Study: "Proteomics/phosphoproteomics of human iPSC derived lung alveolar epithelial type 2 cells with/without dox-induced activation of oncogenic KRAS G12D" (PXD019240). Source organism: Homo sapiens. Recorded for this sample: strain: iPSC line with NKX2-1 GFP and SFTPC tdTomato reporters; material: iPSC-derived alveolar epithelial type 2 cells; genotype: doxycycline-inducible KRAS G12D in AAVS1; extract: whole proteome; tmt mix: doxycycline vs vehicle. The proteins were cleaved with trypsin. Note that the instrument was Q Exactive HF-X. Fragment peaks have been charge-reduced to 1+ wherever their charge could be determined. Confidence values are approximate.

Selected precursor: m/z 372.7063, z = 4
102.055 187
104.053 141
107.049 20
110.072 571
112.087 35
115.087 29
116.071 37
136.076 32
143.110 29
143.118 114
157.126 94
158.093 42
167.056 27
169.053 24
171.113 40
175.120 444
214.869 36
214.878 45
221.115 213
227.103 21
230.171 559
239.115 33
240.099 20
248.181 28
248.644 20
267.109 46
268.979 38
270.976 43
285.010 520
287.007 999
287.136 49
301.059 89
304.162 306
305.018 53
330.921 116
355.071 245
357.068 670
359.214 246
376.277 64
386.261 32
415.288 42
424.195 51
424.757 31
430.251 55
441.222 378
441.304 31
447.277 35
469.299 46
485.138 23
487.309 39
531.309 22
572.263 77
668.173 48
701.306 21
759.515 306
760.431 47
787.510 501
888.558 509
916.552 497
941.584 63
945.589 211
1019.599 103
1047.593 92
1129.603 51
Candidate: [TMT6plex]-EAK[TMT6plex]EMHER
Confidence: confident, 99%
Lower-ranked matches: none found
PTMs: a TMT 6/10/11-plex tag on the N-terminus and a TMT 6/10/11-plex tag on K3
Calculated monoisotopic mass: 1486.7968 Da
Precursor mass error: -0.5 ppm
Matched intensity: 58%
Protein's organism: Homo sapiens
Stretches of unproven order: none
Assigned peaks: E immonium = 102.055; M immonium = 104.053; H immonium = 110.072; R-17 immonium = 112.087; y1-17 = 158.093; y1 = 175.120; y3^2+ = 221.115; intact tag = 230.171; internal HE-28 = 239.115; internal HE = 267.109; y2-17 = 287.136; y2 = 304.162; b1 = 359.214; y3-17 = 424.195; b2 = 430.251; y3 = 441.222; internal K[TMT6plex]E-18 = 469.299; internal K[TMT6plex]E = 487.309; y4 = 572.263; y5 = 701.306; a3 = 759.515; b3 = 787.510; a4 = 888.558; b4 = 916.552; a5 = 1019.599; b5 = 1047.593; y7 = 1129.603